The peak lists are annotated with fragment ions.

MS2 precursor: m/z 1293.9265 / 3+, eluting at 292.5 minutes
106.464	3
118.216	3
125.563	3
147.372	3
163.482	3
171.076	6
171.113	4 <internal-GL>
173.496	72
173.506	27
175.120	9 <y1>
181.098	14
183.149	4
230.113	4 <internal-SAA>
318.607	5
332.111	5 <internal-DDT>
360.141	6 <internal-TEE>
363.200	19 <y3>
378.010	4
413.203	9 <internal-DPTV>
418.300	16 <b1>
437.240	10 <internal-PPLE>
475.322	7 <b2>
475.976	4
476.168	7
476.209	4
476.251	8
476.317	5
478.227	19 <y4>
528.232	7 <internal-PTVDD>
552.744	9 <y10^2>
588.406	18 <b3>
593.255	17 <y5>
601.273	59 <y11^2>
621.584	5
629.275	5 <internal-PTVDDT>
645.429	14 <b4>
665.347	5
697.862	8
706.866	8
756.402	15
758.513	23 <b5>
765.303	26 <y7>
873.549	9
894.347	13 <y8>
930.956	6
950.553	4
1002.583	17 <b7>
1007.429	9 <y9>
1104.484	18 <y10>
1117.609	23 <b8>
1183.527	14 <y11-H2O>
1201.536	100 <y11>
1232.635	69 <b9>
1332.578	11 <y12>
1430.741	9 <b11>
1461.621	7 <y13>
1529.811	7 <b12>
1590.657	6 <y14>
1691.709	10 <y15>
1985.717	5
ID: [+304.2071]-LGLGIDEDDPTVDDTSAAVTEEMPPLEGDDDTSR
How sure: very high, 99%
Other contenders: none
Modifications: a TMTpro tag on the N-terminus
Chemical formula: C154[13C]7H256N38[15N]2O68S
Theoretical neutral mass: 3878.7700 Da
Mass error: -3.2 ppm
Matched intensity: 72%
Cleavages seen: 23 of 33
Source protein: Heat shock protein HSP 90-alpha (Hsp90aa1, P07901)
Residues the ladder does not order: D6-E7, P10-T11, D13-V19, G28-D29, T32-S33

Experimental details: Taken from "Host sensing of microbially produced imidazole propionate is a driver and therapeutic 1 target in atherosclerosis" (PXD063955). The sample was obtained from Mus musculus. Proteolysis was carried out with trypsin. Instrument used: Orbitrap Fusion. Fragmentation used: HCD.